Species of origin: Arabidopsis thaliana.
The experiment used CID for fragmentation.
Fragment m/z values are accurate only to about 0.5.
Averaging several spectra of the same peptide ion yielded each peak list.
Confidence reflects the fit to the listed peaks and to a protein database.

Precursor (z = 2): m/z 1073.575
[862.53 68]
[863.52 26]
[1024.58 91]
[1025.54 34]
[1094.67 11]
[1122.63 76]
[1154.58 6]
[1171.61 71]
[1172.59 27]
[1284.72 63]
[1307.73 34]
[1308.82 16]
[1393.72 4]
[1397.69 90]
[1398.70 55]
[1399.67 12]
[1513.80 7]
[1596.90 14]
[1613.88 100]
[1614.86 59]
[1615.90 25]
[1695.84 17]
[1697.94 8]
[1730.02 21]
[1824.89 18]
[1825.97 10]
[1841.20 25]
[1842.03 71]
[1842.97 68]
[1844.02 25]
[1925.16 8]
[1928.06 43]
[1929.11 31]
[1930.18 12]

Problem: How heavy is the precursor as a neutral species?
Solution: From (m/z − 1.00728) × 2 we get 2145.135 Da.

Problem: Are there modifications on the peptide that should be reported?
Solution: Yes. Mods: an iTRAQ 8-plex tag on the N-terminus, carbamidomethylation on C13 and an iTRAQ 8-plex tag on K14.

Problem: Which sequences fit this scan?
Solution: [+304.2054]-LDTDILFGQNGGC[+57.0215]K[+304.2054]
Est. probability: 99%
Alternatives: none

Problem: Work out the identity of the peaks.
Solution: 862.53 -> b5, 863.52 -> b5 isotope, 1024.58 -> y7, 1025.54 -> y7 isotope, 1094.67 -> a7, 1122.63 -> b7, 1154.58 -> y8-17, 1171.61 -> y8, 1172.59 -> y8 isotope, 1284.72 -> y9, 1307.73 -> b9, 1308.82 -> b9 isotope, 1393.72 -> a10, 1397.69 -> y10, 1398.70 -> y10 isotope, 1596.90 -> y12-17, 1613.88 -> y12, 1614.86 -> y12 isotope, 1695.84 -> b13

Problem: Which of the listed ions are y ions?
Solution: y7, y8, y9, y10 and y12.

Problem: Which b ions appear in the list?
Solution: b5, b7, b9 and b13.

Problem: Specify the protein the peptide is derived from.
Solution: Phosphoglycolate phosphatase 1B, chloroplastic (PGLP1B, P0DKC4), residues 308 to 321 (other genes whose proteins hold it: 1).

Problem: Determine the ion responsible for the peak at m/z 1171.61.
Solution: The peak at m/z 1171.61 belongs to y8, i.e. the last 8 residues (FGQNGGCK), charge 1+.